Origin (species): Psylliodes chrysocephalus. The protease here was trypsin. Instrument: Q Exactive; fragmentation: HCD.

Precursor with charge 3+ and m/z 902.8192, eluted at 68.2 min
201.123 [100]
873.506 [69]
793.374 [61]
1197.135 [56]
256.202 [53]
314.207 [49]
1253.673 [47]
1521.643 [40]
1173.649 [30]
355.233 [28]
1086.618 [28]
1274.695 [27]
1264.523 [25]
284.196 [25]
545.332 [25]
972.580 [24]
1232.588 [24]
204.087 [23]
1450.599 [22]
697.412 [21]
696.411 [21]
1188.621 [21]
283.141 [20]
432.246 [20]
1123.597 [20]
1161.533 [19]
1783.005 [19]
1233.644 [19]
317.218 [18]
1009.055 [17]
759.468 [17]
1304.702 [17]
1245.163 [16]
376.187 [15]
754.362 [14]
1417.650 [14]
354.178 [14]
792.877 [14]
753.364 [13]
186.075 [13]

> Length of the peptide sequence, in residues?
Number of residues: 25.

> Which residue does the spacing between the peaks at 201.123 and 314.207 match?
The match is leucine or isoleucine (L/I): gap 113.084, residue mass 113.084.

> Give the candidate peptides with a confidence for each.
{"SIIFDNPHPIVAQTSNVNTILN(deam)AVK": "firm"}

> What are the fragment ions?
317.218 -> y(3), 432.246 -> y(4), 545.332 -> y(5), 759.468 -> y(7), 873.506 -> y(8), 972.580 -> y(9), 1086.618 -> y(10), 1173.649 -> y(11), 1274.695 -> y(12), 1783.005 -> y(17), 1009.055 -> y(19)²⁺, 1123.597 -> y(21)²⁺, 1197.135 -> y(22)²⁺, 1253.673 -> y(23)²⁺, 201.123 -> b(2), 314.207 -> b(3), 1304.702 -> b(12), 1188.621 -> y(22)-NH3²⁺, 1245.163 -> y(23)-NH3²⁺, 284.196 -> int. IVA, 376.187 -> int. IFD

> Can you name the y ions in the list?
y3, y4, y5, y7, y8, y9, y10, y11, y12, y17, y19, y21, y22 and y23.

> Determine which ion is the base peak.
It is b(2) at m/z 201.123: the first 2 residues (SI), charge 1+.

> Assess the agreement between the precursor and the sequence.
Taking 902.8202 as the calculated m/z, the error equals -1.1 ppm.